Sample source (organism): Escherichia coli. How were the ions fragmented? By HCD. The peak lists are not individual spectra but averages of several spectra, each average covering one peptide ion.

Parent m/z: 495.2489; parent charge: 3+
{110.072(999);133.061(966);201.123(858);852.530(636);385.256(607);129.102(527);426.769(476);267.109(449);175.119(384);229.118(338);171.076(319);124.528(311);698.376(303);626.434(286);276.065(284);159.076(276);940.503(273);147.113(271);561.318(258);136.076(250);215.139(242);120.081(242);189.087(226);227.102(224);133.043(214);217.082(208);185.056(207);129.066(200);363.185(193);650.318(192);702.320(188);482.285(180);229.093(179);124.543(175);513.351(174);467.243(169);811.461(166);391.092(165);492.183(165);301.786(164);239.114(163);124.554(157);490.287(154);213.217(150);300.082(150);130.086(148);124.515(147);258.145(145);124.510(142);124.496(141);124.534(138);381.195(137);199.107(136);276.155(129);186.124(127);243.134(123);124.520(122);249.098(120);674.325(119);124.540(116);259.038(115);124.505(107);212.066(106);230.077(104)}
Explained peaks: y1 +R = 175.119, y4 +C[Carbamidomethyl]LI = 561.318, y5 +H = 698.376, y6 +I = 811.461, y7 +E = 940.503, b2 +TD = 217.082, a2 = 189.087, H immonium = 110.072, C(cam) immonium = 133.043
Candidate: TDNNVEIHC[Carbamidomethyl]LIR (0.99)
Modified residues: carbamidomethylation on C9
Molecular formula: C61H102N20O21S
Share of listed intensity explained: 19%
Cleavages seen: 6 of 11
Organism: Escherichia coli
Order taken from the database: T1-D2, N3-V5, C9-I11